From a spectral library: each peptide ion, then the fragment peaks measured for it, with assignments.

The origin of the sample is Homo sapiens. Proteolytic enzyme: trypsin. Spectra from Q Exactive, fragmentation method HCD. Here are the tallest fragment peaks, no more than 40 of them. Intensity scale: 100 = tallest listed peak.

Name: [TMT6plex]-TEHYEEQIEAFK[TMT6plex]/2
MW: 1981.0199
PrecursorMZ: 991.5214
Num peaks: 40
110.072 13 immonium H
136.076 7 immonium Y
175.119 17
188.160 5
213.087 8
230.114 10
230.171 63 tag ion
248.181 8
276.167 17
301.244 10
329.239 14
345.198 5
376.276 18 y1
433.299 18
460.262 13 b2
476.310 9
523.346 6 y2
542.259 7
547.349 5
559.285 100
569.327 6 a3
594.383 9 y3
597.320 12 b3
643.382 7
645.378 12
676.389 8
723.427 7 y4
760.385 7 b4
790.428 8
889.427 6 b5
891.495 5
919.474 10
946.390 6
948.455 8
1018.470 6 b6
1139.563 6
1146.531 6 b7
1424.690 12
1824.908 5
1825.886 10
Match probability: 99%